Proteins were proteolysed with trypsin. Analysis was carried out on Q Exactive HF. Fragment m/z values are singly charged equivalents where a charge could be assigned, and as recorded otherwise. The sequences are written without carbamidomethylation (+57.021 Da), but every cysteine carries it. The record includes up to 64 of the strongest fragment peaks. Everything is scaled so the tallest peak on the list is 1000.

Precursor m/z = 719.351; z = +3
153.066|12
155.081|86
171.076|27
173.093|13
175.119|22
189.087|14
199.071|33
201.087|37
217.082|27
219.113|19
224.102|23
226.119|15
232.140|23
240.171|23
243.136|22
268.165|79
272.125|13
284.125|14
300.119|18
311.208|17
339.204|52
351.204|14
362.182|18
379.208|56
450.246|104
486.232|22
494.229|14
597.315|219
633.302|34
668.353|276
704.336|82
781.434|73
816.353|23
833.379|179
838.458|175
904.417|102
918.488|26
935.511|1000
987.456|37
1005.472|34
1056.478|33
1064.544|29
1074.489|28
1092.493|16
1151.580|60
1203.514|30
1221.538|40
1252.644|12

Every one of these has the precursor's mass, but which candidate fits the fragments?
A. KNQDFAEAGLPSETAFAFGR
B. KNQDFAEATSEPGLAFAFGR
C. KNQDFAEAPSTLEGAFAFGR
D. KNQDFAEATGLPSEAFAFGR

KNQDFAEATSEPGLAFAFGR, choice B. b and y ions matched: 12 for A, 20 for B, 12 for C and 14 for D.

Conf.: 0.99
Labelled peaks:
| m/z | ion |
|---|---|
| 155.08 | internal PG |
| 171.08 | internal TS-H2O |
| 173.09 | internal AT |
| 175.12 | y1 |
| 189.09 | internal TS |
| 199.07 | internal SE-H2O |
| 201.09 | internal AE |
| 217.08 | internal SE |
| 219.11 | internal FA |
| 226.12 | b2-NH3 |
| 232.14 | y2 |
| 268.17 | internal PGL |
| 272.13 | internal AEA |
| 284.13 | internal EPG |
| 339.20 | internal PGLA |
| 362.18 | y3-NH3 |
| 379.21 | y3 |
| 450.25 | y4 |
| 486.23 | b4 |
| 494.23 | b9-H2O++ |
| 597.32 | y5 |
| 633.30 | b5 |
| 668.35 | y6 |
| 704.34 | b6 |
| 781.43 | y7 |
| 816.35 | b7-NH3 |
| 833.38 | b7 |
| 838.46 | y8 |
| 904.42 | b8 |
| 918.49 | y9-NH3 |
| 935.51 | y9 |
| 987.46 | b9-H2O |
| 1005.47 | b9 |
| 1064.54 | y10 |
| 1074.49 | b10-H2O |
| 1092.49 | b10 |
| 1151.58 | y11 |
| 1203.51 | b11-H2O |
| 1221.54 | b11 |
| 1252.64 | y12 |